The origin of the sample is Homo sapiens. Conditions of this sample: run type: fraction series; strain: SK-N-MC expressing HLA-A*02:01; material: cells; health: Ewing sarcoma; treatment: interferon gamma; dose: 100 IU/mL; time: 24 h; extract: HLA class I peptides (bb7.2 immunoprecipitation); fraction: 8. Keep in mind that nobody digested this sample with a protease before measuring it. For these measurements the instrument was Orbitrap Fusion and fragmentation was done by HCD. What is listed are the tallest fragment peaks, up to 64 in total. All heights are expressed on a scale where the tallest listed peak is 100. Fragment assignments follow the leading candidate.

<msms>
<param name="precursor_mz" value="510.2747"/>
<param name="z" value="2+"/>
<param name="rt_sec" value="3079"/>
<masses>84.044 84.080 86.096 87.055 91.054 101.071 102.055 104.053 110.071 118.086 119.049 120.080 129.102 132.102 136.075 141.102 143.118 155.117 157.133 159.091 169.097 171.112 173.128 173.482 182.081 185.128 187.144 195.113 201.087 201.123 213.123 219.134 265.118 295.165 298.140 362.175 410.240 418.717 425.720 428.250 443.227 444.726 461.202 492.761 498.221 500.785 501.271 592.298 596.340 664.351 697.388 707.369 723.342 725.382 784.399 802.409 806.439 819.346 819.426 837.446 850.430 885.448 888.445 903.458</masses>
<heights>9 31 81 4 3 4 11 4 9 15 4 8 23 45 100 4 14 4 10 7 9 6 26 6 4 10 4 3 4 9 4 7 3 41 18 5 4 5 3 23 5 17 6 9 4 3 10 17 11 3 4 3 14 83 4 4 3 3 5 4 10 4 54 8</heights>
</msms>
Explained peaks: 132.102: y1 +L, 295.165: y2 +Y, 592.298: y5 +PAE, 428.250: b4, 596.340: b6 +PA, 725.382: b7 +E, 888.445: b8 +Y, 444.726: b8^2, 410.240: b4-H2O, 707.369: b7-H2O, 697.388: a7, 501.271: precursor-H2O^2, 141.102: internal-PA-CO, 169.097: internal-PA, 201.087: internal-AE, 298.140: internal-AEP, 461.202: internal-PAEY, 84.044: immonium E-H2O, 84.080: immonium K-NH3, 86.096: immonium L/I, 102.055: immonium E, 136.075: immonium Y
Candidate peptides: {"KVAEPAEYL": "firm"}
Molecular formula: C47H74N10O15
Calculated monoisotopic mass: 1018.5335 Da
Mass error: +1.3 ppm
Bond coverage: 4 of 8
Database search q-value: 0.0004
Order taken from the database: K1-E4, P5-A6
Apparently also in the isolation window: GLWKSETTV/2 at m/z 510.77, with 118.086: y1, 171.112: b2, 219.134: y2, 664.351: y6, 802.409: b7, 850.430: y7, 903.458: b8